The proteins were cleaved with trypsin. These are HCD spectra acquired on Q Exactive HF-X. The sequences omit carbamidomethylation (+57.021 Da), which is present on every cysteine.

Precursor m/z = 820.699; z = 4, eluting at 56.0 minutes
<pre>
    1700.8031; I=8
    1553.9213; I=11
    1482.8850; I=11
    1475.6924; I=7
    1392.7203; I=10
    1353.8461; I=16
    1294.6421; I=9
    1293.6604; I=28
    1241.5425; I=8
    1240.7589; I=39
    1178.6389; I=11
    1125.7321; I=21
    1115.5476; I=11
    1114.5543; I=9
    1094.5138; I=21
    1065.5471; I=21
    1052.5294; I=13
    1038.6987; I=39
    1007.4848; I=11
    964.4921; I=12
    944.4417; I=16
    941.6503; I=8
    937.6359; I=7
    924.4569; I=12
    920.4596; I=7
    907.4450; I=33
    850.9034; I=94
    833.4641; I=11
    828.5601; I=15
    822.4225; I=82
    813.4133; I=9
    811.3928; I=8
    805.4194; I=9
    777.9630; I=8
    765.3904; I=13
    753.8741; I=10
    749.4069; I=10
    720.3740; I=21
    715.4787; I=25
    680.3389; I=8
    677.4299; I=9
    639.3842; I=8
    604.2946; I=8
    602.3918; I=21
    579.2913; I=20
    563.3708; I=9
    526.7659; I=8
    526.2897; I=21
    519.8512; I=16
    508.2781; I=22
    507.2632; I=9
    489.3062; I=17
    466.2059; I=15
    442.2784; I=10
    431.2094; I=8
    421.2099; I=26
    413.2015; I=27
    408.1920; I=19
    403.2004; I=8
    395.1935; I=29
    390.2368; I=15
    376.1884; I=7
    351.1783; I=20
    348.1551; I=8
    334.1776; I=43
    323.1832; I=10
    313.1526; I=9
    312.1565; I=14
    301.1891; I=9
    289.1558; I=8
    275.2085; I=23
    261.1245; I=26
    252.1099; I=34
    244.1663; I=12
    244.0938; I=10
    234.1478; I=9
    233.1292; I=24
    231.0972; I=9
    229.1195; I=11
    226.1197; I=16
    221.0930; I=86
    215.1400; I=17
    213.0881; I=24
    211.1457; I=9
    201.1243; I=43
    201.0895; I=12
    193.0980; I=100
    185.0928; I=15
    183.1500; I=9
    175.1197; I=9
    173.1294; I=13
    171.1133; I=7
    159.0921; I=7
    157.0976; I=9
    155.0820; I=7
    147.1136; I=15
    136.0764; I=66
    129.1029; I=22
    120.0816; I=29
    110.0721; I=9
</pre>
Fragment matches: 147.1136 -> y1 +K; 275.2085 -> y2 +K; 390.2368 -> y3 +D; 489.3062 -> y4 +V; 602.3918 -> y5 +L; 715.4787 -> y6 +L; 828.5601 -> y7 +I; 941.6503 -> y8 +L; 1038.6987 -> y9 +P; 519.8512 -> y9++; 1125.7321 -> y10 +S; 563.3708 -> y10++; 1240.7589 -> y11 +D; 1353.8461 -> y12 +L; 677.4299 -> y12++; 1482.8850 -> y13 +E; 1553.9213 -> y14 +A; 221.0930 -> b2 +GY; 334.1776 -> b3 +L; 421.2099 -> b4 +S; 129.1029 -> y1-H2O; 403.2004 -> b4-H2O; 193.0980 -> a2; 348.1551 -> internal SPY; 408.1920 -> internal PYF; 507.2632 -> internal PYFV; 749.4069 -> internal PYFVNK; 120.0816 -> immonium F; 136.0764 -> immonium Y
What it could be:
1. GYLSPYFVNKPETMVAELDSPLILLVDKK (confidence 0.99)
Modifications: none
Molecular formula: C153H243N33O44S
Monoisotopic mass: 3278.7512 Da
Intensity explained: 40%
Bond coverage: 17 of 28
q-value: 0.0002
Order taken from the database: G1-Y2, P5-V15